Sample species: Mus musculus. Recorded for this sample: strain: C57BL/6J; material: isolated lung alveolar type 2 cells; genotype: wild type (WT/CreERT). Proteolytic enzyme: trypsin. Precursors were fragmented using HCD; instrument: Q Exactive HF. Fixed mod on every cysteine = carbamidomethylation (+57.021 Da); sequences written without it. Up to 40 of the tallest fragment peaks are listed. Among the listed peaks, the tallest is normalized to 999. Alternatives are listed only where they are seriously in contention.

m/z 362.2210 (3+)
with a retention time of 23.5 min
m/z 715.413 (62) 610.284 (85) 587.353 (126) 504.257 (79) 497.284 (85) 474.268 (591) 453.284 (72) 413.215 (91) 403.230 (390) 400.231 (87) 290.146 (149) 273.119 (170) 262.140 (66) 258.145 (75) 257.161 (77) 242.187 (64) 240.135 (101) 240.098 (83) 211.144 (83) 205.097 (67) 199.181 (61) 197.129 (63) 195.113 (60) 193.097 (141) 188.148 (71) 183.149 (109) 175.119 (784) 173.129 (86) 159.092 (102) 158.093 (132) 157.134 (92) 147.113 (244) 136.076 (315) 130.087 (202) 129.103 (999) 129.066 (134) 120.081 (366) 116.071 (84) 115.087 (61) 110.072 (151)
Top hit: IKQQIALDR
Estimated probability: 0.98
Modified residues: none; Molecular formula: C47H85N15O14; Calculated monoisotopic mass: 1083.6400 Da; Matched intensity: 36%; From protein: UBX domain-containing protein 4 (Ubxn4, Q8VCH8); Residues: 267-275; Observed mass: 1083.641 Da
Matched peaks: 175.119 -> y1, 290.146 -> y2, 403.230 -> y3, 474.268 -> y4, 587.353 -> y5, 715.413 -> y6, 242.187 -> b2, 158.093 -> y1-NH3, 273.119 -> y2-NH3